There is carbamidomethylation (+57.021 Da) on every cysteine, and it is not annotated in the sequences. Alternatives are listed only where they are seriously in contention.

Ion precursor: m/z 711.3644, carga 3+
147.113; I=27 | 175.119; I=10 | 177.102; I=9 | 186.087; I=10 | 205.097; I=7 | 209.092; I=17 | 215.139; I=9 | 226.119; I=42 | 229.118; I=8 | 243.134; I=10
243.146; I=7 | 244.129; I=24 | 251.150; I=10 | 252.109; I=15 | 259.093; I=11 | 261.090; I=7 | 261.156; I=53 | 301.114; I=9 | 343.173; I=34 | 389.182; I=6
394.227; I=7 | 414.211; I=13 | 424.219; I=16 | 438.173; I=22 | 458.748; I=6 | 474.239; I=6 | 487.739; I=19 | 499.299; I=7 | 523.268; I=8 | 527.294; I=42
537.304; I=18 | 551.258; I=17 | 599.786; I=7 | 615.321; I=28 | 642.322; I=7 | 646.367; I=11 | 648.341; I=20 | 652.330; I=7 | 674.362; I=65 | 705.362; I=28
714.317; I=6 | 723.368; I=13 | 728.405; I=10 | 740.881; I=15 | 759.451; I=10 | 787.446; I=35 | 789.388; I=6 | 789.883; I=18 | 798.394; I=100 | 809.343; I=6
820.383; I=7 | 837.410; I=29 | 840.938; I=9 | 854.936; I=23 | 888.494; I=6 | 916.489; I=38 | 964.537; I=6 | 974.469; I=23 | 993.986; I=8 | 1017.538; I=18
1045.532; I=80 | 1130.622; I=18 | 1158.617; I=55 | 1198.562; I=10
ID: RADAIFIEELHNADLYNK
Reliability: almost certain
Modified residues: none
Molecular formula: C95H146N26O30
Calculated mass: 2131.0698 Da
Share of listed intensity explained: 82%
Protein match: GMP synthase [glutamine-hydrolyzing] (guaA, B6EGZ6)
Location: 418-435
Taxon: Aliivibrio salmonicida
Neutral mass: 2131.071 Da
Order not shown by the fragments: R1-D3
Peak assignments: 147.113 y1+, 186.087 internal NA, 215.139 internal IE-CO, 229.118 internal DL, 243.134 internal IE, 243.146 y2-H2O+, 244.129 y2-NH3+, 251.150 internal LH, 252.109 internal HN, 259.093 internal EE, 261.156 y2+, 301.114 internal NAD, 343.173 b3+, 394.227 b7++, 414.211 b4+, 424.219 y3+, 438.173 internal HNAD, 458.748 b8++, 487.739 y8++, 499.299 a5+, 523.268 b9++, 527.294 b5+, 537.304 y4+, 646.367 a6+, 648.341 b11++, 652.330 y5+, 674.362 b6+, 705.362 b12++, 723.368 y6+, 740.881 b13++, 759.451 a7+, 787.446 b7+, 789.388 b14-H2O++, 789.883 b14-NH3++, 798.394 b14++, 820.383 y7-NH3+, 837.410 y7+, 854.936 b15++, 888.494 a8+, 916.489 b8+, 974.469 y8+, 1017.538 a9+, 1045.532 b9+, 1130.622 a10+, 1158.617 b10+

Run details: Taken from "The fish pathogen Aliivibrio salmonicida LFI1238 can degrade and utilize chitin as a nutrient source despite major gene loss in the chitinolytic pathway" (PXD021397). Biological source: Aliivibrio salmonicida LFI1238. Recorded for this sample: strain: LFI1238; medium: minimal medium with 1% beta-chitin as sole carbon source; time: mid-exponential phase. Digestion was done with trypsin. Spectra were recorded on Q Exactive using HCD fragmentation.